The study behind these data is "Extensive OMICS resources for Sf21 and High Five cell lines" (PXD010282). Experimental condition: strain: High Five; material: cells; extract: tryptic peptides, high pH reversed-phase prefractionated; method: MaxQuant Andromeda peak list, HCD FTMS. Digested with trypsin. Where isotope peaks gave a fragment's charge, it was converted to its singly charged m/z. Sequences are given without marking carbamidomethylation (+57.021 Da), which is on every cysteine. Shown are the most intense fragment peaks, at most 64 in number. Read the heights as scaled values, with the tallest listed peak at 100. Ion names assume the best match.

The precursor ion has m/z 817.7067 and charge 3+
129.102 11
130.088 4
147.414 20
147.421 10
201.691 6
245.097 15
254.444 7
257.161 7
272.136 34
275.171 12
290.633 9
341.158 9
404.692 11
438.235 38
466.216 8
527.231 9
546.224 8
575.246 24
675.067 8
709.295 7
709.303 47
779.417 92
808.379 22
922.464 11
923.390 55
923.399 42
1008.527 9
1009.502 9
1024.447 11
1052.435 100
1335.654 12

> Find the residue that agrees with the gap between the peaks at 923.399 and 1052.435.
A residue mass of 129.043, that of glutamate (E), matches the observed gap of 129.036.

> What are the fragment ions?
275.171 [y2 +QK] | 438.235 [y3 +Y] | 779.417 [y6 +PLM] | 1008.527 [y8 +TQ] | 272.136 [b2 +RN(deam)] | 466.216 [b4 +GH] | 290.633 [b5++ +N] | 709.303 [b6 +E] | 808.379 [b7 +V] | 404.692 [b7++] | 923.399 [b8 +D] | 1052.435 [b9 +E] | 575.246 [b10++ +P] | 129.102 [y1-H2O] | 130.088 [y1-NH3] | 257.161 [y2-H2O] | 1024.447 [a9] | 245.097 [internal PM(ox)]

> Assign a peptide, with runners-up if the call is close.
  RN(deam)GHNEVDEPM(ox)FTQPLMYQK (prob. 95%)

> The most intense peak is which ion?
m/z 1052.435: b9, the first 9 residues (RNGHNEVDE), charge 1+.

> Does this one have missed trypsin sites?
1; cleavage was missed after R1.